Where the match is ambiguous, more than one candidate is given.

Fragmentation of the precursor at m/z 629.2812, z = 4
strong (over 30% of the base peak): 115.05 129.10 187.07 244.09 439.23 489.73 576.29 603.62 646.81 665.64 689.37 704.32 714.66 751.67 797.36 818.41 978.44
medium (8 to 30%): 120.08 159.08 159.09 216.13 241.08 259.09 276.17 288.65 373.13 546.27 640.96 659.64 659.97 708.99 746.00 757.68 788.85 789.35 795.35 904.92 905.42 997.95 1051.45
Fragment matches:
ion	m/z
y(2) +TR	276.17
y(3) +Y	439.23
y(4) +H	576.29
y(4)^2	288.65
y(5) +L	689.37
y(6) +E	818.41
y(7) +C(+57.02)	978.44
y(7)^2	489.73
y(8)^2 +I	546.27
y(10)^2 +SN	646.81
y(11)^2 +D	704.32
y(12)^2 +W	797.36
y(14)^2 +SK	904.92
y(14)^3	603.62
y(16)^2 +GE	997.95
y(16)^3	665.64
y(17)^3 +F	714.66
y(18)^3 +E	757.68
b(2) +GG	115.05
b(3) +E	244.09
b(4) +E	373.13
y(12)-NH3^2	788.85
int. GE-CO	159.08
int. GE	187.07
int. SK	216.13
int. EE-H2O	241.08
int. EE	259.09
immonium F	120.08
immonium W	159.09
y(12)-NH3^2+i	789.35
y(14)^2+i	905.42
Candidate sequences:
1. GGEEFGESKWDSNIC(+57.02)ELHYTR, probability 99%
Modified residues: carbamidomethylation on C15
Calculated monoisotopic mass: 2513.0918 Da
Precursor error: +1.6 ppm
Explained intensity: 86%
Backbone bonds with an ion: 15 of 20
Source protein: E3 ubiquitin-protein ligase RNF213 (RNF213, Q63HN8)
Protein positions: 404-424
Protein's organism: Homo sapiens
Neutral mass: 2513.096 Da
Order not fixed by the main ion series: G6-E7, S8-K9, S12-N13, T20-R21

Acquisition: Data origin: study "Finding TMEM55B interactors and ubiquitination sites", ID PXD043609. Sample origin: Homo sapiens. Conditions of this sample: strain: U2OS; material: cells; genotype: overexpression of TMEM55B-GFP; extract: GFP immunoprecipitation, gel bands. Protein cleavage by trypsin. Fragmentation: HCD; instrument: Orbitrap Fusion Lumos.